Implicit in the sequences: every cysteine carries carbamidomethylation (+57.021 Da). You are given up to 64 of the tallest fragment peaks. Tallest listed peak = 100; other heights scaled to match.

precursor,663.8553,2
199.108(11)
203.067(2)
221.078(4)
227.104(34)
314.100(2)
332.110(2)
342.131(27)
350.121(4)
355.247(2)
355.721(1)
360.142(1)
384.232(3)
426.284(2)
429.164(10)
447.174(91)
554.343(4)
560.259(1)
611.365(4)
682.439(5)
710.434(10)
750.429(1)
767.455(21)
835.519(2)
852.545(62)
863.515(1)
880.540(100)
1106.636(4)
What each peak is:
mz,ion
221.08,y2
350.12,y3
447.17,y4
560.26,y5
355.25,b3
426.28,b4
554.34,b5
611.37,b6
710.43,b7
355.72,b7(2+)
767.46,b8
384.23,b8(2+)
880.54,b9
1106.64,b11
203.07,y2-H2O
332.11,y3-H2O
429.16,y4-H2O
750.43,b8-NH3
863.52,b9-NH3
682.44,a7
852.55,a9
199.11,int(PE-CO)
227.10,int(PE)
342.13,int(PED)
Plausible peptides:
  RVVAQGVGIPEDS, 99%
PTMs: none
Theoretical neutral mass: 1325.6939 Da
Mass error: +1.6 ppm
Matched intensity: 99%
Backbone bonds with an ion: 9 of 12
Protein's organism: Homo sapiens
Neutral mass: 1325.696 Da
Specificity: one end was not made by the enzyme
Order taken from the database: R1-V3, D12-S13

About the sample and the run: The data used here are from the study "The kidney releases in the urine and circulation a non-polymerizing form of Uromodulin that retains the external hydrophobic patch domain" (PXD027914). Species sampled: Homo sapiens. Sample conditions: method: Orbitrap Fusion Lumos, chymotrypsin digest, EThcD. Digest: chymotrypsin. Fragmentation used: HCD.